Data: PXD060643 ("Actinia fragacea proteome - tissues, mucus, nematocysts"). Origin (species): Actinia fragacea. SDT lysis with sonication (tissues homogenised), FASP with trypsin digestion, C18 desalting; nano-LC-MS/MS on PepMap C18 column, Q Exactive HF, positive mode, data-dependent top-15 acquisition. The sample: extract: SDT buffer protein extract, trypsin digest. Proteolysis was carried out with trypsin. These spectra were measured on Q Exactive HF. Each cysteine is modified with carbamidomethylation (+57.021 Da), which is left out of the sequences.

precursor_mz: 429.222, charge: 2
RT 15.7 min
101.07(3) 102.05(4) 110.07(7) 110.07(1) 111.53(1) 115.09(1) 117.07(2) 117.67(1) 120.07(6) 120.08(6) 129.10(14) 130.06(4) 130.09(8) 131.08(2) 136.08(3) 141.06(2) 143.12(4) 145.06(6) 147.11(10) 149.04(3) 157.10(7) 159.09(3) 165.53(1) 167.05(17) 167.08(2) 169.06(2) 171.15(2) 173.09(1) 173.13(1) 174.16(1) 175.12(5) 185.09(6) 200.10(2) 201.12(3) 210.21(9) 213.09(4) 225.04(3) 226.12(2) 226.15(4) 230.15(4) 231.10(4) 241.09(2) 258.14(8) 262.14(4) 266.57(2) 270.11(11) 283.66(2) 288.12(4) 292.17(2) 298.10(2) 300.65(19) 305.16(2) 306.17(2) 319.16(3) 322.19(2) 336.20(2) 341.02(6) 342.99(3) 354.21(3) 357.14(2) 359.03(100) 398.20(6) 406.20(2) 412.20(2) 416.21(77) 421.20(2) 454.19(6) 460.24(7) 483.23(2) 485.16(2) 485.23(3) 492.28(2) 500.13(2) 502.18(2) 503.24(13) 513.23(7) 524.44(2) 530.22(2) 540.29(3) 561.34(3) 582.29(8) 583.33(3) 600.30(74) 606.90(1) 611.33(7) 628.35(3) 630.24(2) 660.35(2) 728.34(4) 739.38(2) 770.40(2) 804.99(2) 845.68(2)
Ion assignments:
a2: 117.07
y1-H2O: 129.10
y1-NH3: 130.09
b2: 145.06
y1: 147.11
PS-CO internal: 157.10
PS-H2O internal: 167.08
PS internal: 185.09
a3: 230.15
b3: 258.14
y2: 262.14
PGD internal: 270.11
y6^2: 300.65
y3: 319.16
SPGD internal: 357.14
y4-H2O: 398.20
y4: 416.21
PSPGD internal: 454.19
y5-H2O: 485.23
y5: 503.24
y6-H2O: 582.29
y6: 600.30
y8: 770.40
Peptide: SGIPSPGDK
Confidence in the match: confident, 99%
Theoretical neutral mass: 856.4290 Da | Matched intensity: 49% | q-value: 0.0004 | From protein: Uncharacterized protein LOC116301037 (LOC116301037, A0A6P8IGJ0) | Stretches of unproven order: none